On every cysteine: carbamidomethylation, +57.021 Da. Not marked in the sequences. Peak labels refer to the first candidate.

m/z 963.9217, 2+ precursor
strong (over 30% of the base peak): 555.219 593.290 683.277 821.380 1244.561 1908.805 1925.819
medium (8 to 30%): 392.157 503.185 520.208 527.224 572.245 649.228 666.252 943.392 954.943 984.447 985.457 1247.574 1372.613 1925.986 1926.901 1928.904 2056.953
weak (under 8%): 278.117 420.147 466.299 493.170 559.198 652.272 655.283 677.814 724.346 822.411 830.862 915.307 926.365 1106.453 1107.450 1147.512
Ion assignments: 593.290 = y5; 821.380 = y7; 984.447 = y8; 1147.512 = y9; 1244.561 = y10; 1372.613 = y11; 278.117 = b2; 392.157 = b3; 555.219 = b4; 683.277 = b5; 943.392 = b7; 1106.453 = b8; 677.814 = y11-18(2+); 666.252 = b5-17; 926.365 = b7-17; 527.224 = a4; 655.283 = a5; 1107.450 = b8 iso1
Ranking:
1) YNNYQPYYPMPEYGK - 99%
Mods: none; Molecular formula: C91H119N19O26S; Calculated mass: 1925.8294 Da; Share of listed intensity explained: 51%; Cleavages seen: 8 of 14; Measured neutral mass: 1925.829 Da; Residues whose order the peaks leave open: Y1-N2, P9-M10, P11-K15

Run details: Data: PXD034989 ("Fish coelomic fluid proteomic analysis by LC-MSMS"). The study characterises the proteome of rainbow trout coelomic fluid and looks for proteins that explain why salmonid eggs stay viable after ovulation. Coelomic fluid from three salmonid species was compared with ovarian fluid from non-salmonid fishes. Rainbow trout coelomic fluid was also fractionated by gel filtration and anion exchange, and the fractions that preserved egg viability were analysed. Protease used: trypsin. Mass spectrometer: timsTOF Pro.